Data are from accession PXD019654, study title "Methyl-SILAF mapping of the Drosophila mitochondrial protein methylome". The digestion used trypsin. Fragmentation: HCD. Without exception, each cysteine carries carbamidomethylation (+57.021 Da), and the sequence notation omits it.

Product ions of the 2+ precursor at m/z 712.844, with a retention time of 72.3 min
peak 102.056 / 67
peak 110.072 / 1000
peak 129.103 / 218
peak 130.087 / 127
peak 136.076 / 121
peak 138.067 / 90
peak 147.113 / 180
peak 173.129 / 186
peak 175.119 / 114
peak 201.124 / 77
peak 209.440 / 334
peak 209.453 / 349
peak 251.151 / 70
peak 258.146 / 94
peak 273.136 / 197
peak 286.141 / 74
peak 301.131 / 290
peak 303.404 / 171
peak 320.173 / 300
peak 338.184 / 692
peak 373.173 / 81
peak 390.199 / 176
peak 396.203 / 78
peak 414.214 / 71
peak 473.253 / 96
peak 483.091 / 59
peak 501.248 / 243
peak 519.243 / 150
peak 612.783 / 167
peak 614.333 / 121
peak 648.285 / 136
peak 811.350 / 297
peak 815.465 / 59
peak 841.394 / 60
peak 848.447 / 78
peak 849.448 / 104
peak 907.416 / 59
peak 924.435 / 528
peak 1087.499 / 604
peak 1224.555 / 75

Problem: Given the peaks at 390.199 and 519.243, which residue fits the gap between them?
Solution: The residue matching the gap of 129.044 is glutamate (E), residue mass 129.043.

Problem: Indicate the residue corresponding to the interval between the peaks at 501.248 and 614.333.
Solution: A residue mass of 113.084, that of leucine or isoleucine (L/I), matches the observed gap of 113.085.

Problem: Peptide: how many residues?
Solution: It contains 11 residues.

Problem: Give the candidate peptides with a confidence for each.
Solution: SLHYLYEENEK
Chance of being right: 0.99

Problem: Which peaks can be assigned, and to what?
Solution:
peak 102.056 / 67 imm E
peak 110.072 / 1000 imm H
peak 129.103 / 218 y1-H2O
peak 130.087 / 127 y1-NH3
peak 136.076 / 121 imm Y
peak 138.067 / 90 n/a
peak 147.113 / 180 y1
peak 173.129 / 186 a2
peak 175.119 / 114 n/a
peak 201.124 / 77 b2
peak 209.440 / 334 n/a
peak 209.453 / 349 n/a
peak 251.151 / 70 internal LH
peak 258.146 / 94 y2-H2O
peak 273.136 / 197 internal HY-CO
peak 286.141 / 74 n/a
peak 301.131 / 290 internal HY
peak 303.404 / 171 n/a
peak 320.173 / 300 b3-H2O
peak 338.184 / 692 b3
peak 373.173 / 81 y3-NH3
peak 390.199 / 176 y3
peak 396.203 / 78 n/a
peak 414.214 / 71 internal LHY
peak 473.253 / 96 a4
peak 483.091 / 59 n/a
peak 501.248 / 243 b4
peak 519.243 / 150 y4
peak 612.783 / 167 y9 2+
peak 614.333 / 121 b5
peak 648.285 / 136 y5
peak 811.350 / 297 y6
peak 815.465 / 59 n/a
peak 841.394 / 60 n/a
peak 848.447 / 78 n/a
peak 849.448 / 104 n/a
peak 907.416 / 59 y7-NH3
peak 924.435 / 528 y7
peak 1087.499 / 604 y8
peak 1224.555 / 75 y9

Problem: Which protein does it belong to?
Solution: NADH dehydrogenase [ubiquinone] 1 beta subcomplex subunit 5, mitochondrial (ND-SGDH, Q9VTU2), residues 127 to 137.

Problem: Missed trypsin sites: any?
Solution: No site was missed.